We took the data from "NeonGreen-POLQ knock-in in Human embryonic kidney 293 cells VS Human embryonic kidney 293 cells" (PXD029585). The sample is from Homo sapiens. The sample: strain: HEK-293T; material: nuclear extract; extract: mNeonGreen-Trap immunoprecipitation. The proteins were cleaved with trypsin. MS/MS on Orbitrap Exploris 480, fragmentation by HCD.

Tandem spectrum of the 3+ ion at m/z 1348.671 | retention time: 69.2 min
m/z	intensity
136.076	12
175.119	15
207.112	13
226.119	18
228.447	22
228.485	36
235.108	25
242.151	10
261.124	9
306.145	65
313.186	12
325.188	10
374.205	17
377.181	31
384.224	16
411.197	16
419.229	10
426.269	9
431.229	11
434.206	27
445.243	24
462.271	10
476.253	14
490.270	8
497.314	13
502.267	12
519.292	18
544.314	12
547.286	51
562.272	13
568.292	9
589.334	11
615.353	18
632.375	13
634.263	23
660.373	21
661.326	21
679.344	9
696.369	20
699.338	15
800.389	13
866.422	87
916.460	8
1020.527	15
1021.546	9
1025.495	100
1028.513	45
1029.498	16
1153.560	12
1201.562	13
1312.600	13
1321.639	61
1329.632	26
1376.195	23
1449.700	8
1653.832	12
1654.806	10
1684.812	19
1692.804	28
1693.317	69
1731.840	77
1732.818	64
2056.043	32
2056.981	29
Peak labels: [(136.08, "immonium Y"), (175.12, "y1"), (207.11, "a2"), (226.12, "internal QP"), (235.11, "b2"), (242.15, "internal QL"), (261.12, "internal PY"), (306.15, "b3"), (313.19, "internal AALG"), (325.19, "internal PQV"), (374.21, "internal LPY"), (377.18, "b4"), (411.20, "internal PGQQ"), (419.23, "internal YAAL"), (431.23, "internal GLPY"), (462.27, "a5"), (490.27, "b5"), (519.29, "a6"), (547.29, "b6"), (562.27, "y4"), (632.38, "a7"), (634.26, "internal PYMNQ"), (660.37, "b7"), (661.33, "y11^2+"), (696.37, "internal PQTQLQ"), (699.34, "y5"), (800.39, "y6"), (866.42, "y15^2+"), (1025.50, "y8"), (1028.51, "y18^2+"), (1153.56, "y9"), (1321.64, "y11"), (1376.20, "y24^2+"), (1449.70, "y12"), (1692.80, "y29^2+"), (1693.32, "y29^2+ isotope"), (1731.84, "y15"), (2056.04, "y18")]
Sequence: AYAALGLPYMNQPQTQLQPQVPGQQPAQPQTHQQMR
Est. probability: 90%
PTMs: none
Formula: C176H275N53O53S2
Share of listed intensity explained: 69%
Bond coverage: 17 of 35
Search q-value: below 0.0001
Protein: CREB-binding protein (CREBBP, Q92793)
Position in protein: 484-519
Neutral mass: 4042.991 Da